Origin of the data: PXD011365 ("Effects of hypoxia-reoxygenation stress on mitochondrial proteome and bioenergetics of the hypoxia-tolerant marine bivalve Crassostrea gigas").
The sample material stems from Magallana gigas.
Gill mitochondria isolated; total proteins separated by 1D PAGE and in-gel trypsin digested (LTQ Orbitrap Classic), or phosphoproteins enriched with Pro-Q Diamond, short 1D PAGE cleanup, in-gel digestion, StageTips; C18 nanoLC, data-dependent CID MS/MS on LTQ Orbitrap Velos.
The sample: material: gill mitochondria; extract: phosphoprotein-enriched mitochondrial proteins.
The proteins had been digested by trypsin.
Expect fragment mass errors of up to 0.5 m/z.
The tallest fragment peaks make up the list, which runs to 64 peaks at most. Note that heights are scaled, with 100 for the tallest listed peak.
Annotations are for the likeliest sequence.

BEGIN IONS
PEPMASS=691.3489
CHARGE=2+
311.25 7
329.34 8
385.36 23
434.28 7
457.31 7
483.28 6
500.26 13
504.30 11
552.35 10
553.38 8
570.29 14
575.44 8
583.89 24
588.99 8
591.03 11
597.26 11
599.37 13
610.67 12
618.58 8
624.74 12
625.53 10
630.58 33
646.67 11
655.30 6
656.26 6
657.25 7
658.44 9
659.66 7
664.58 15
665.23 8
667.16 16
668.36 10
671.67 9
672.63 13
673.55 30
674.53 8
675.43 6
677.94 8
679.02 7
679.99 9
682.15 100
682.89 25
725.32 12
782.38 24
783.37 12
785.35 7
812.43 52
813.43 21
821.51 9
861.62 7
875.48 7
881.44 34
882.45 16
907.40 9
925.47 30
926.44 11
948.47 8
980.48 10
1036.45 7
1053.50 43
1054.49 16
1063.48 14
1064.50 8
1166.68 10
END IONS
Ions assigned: y4 (434.28), y5 (597.26), y6 (725.32), y7 (812.43), y8 (925.47), y9 (1053.50), y10 (1166.68), y10++ (583.89), b4 (457.31), b5 (570.29), b6 (657.25), b7 (785.35), b8 (948.47), b9 (1063.48), y8-H2O (907.40), y9-NH3 (1036.45), b3-H2O (311.25), b5-H2O (552.35), precursor-H2O++ (682.15), y7 M+1 (813.43), y8 M+1 (926.44), y9 M+1 (1054.49), b9 M+1 (1064.50)
Best match: NTIQLSQYDTAK, confident
Precursor mass error: -3.8 ppm
Explained intensity: 46%
Bonds covered: 8 of 11
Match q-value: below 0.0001
Measured neutral mass: 1380.683 Da
Order taken from the database: N1-T2, T10-K12